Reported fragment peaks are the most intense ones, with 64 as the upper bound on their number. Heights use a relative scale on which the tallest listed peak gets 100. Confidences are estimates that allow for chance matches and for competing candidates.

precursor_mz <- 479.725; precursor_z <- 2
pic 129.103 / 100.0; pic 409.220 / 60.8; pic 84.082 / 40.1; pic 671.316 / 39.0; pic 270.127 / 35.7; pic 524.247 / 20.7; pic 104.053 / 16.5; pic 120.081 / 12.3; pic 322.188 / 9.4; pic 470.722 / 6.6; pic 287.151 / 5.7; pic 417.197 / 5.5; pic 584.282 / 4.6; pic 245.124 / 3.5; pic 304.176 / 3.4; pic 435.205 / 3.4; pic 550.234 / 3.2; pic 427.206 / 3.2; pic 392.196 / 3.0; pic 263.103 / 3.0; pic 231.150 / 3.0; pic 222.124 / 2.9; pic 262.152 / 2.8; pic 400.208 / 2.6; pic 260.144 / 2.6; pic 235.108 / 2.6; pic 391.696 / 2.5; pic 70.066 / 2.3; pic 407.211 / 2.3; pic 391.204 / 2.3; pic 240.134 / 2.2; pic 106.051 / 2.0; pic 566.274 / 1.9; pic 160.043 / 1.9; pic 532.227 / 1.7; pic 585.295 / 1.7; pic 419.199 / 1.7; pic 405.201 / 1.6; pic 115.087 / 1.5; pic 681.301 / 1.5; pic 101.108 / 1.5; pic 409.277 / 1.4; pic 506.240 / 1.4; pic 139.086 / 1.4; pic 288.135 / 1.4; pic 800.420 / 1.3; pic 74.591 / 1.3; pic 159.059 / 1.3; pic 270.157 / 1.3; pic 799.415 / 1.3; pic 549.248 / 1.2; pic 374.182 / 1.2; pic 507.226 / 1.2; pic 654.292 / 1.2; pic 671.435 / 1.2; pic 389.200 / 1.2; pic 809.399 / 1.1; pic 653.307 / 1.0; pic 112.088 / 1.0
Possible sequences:
#1 [+27.9949]-MKFDFDK, 75%
#2 other, 25%
Peaks accounted for: 84.082 [imm. K-NH3] | 101.108 [imm. K] | 104.053 [imm. M] | 120.081 [imm. F] | 129.103 [y(1)-H2O] | 160.043 [b(1)] | 260.144 [a(2)] | 270.127 [b(2)-H2O] | 288.135 [b(2)] | 391.204 [y(3)-H2O] | 391.696 [y(6)-NH3 2+] | 400.208 [y(6) 2+] | 407.211 [a(3)] | 417.197 [b(3)-H2O] | 435.205 [b(3)] | 470.722 [p-H2O 2+] | 532.227 [b(4)-H2O] | 550.234 [b(4)] | 671.316 [y(5)]

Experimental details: Sample conditions: organism: none (cell-free translation system, Escherichia coli components); material: cell-free translation products (peptides). Protein digestion was performed with trypsin. The measurements used Q Exactive as the mass spectrometer and HCD for fragmentation.